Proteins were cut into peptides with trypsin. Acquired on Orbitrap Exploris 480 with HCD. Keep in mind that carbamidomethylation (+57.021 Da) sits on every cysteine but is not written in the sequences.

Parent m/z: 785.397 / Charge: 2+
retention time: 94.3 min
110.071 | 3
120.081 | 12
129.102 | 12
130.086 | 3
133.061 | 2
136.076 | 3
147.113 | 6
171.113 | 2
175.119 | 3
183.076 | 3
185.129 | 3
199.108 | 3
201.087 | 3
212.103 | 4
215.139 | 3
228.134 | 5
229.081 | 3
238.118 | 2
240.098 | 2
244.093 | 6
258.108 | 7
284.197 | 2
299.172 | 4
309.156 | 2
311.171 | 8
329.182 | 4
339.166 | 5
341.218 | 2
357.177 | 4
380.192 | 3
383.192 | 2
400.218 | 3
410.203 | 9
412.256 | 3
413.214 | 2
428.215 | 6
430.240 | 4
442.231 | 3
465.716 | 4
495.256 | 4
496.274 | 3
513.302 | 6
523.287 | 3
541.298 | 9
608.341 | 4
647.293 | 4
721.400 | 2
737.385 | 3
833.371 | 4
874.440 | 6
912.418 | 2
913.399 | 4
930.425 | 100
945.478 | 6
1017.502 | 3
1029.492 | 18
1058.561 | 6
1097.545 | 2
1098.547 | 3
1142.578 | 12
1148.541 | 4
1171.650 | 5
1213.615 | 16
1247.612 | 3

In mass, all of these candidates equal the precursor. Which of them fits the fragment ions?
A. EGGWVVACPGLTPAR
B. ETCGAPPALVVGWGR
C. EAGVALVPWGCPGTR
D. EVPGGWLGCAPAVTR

C
The number of matched b and y ions is 2 for A, 1 for B, 14 for C and 2 for D.

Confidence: almost certain, 99%
Ion assignments: y8 at 930.425, y9 at 1029.492, y11 at 1213.615, y10 at 1142.578, b6 at 541.298, b5-H2O at 410.203, b3 at 258.108, b5 at 428.215, a6 at 513.302, b4-H2O at 339.166, int. AGV at 228.134, int. AGVA at 299.172, a4 at 329.182, y4 at 430.240, y6 at 647.293, y8-NH3 at 913.399, b4 at 357.177, y7 at 833.371, y8++ at 465.716, b2-H2O at 183.076, int. AL at 185.129, y1 at 175.119, b6-H2O at 523.287, a5 at 400.218, b2 at 201.087, int. VA at 171.113, y4-NH3 at 413.214, int. VAL at 284.197, int. GVAL at 341.218, y8-H2O at 912.418, b3-H2O at 240.098